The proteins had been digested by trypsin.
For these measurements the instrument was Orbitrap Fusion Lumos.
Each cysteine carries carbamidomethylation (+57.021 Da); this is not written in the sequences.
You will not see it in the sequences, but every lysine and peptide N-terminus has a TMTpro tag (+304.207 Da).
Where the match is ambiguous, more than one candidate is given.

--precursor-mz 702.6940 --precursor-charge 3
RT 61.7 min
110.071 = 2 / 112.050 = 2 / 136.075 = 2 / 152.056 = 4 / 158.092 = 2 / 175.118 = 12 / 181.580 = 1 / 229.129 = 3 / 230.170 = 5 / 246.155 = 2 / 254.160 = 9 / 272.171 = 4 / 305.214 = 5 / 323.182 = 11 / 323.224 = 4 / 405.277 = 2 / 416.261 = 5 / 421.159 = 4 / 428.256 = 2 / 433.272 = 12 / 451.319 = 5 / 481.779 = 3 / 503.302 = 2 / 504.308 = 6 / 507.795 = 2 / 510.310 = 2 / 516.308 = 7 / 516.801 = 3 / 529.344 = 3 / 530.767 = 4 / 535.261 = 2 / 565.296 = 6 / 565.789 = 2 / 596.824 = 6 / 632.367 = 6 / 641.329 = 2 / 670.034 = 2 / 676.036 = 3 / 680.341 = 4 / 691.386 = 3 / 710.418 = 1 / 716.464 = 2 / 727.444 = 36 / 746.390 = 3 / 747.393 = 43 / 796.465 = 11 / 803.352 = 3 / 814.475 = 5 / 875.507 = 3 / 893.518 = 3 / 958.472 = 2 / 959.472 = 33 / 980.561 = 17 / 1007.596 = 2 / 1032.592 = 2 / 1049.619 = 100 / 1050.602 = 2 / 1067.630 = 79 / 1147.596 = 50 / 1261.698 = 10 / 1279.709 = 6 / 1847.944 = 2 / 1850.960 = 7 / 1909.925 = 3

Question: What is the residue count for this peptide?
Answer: Its length is 16 residues.

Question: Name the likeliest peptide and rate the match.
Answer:
1. QAQDPDPRS[Phospho]PTLGIAR (99%)

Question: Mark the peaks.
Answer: 1049.62 -> y10-H3PO4, 1147.60 -> y10, 747.39 -> b4, 727.44 -> y7, 959.47 -> b6, 175.12 -> y1, 433.27 -> b1, 796.47 -> y8-H3PO4, 1261.70 -> y12-H3PO4, 254.16 -> int PR, 565.30 -> y10-H2O²⁺, 504.31 -> b2, 632.37 -> b3, 305.21 -> tag ion, 416.26 -> y4, 421.16 -> int PRS[Phospho], 680.34 -> y12²⁺, 229.13 -> y2-NH3, 529.34 -> y5, 670.03 -> precursor-H3PO4³⁺, 405.28 -> a1, 158.09 -> y1-NH3, 565.79 -> y10-NH3²⁺, 246.16 -> y2, 641.33 -> b9-H3PO4²⁺, 710.42 -> y7-NH3